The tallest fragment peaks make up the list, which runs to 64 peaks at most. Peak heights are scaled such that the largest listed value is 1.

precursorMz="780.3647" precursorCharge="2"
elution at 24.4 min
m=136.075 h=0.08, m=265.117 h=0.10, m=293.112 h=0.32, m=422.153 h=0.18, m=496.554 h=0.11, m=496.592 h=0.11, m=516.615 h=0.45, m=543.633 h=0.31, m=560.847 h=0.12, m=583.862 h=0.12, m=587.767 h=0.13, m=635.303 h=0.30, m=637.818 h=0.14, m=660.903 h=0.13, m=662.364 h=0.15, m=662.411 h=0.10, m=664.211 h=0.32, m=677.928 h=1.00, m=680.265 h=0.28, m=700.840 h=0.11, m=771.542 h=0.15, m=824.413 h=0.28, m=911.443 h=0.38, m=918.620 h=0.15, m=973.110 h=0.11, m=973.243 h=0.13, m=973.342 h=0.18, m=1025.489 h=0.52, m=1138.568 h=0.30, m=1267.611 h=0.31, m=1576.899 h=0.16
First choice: YEELNSYLNDTAK (0.90)
Mods: none
Intensity explained: 34%
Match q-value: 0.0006
Protein match: Dynein heavy chain (SS50377_11591, V6LUK7)
Observed mass: 1558.715 Da
Order taken from the database: Y1-E2, Y7-K13
Ions assigned: {"824.41": "y7", "911.44": "y8", "1025.49": "y9", "1138.57": "y10", "1267.61": "y11", "293.11": "b2", "422.15": "b3", "265.12": "a2", "136.08": "imm Y"}

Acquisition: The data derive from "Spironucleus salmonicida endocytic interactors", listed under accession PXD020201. The sample derives from Spironucleus salmonicida. Experimental condition: extract: native anti-HA co-immunoprecipitation eluate. The proteins were cleaved with trypsin. The experiment used Orbitrap Fusion Lumos as its mass spectrometer.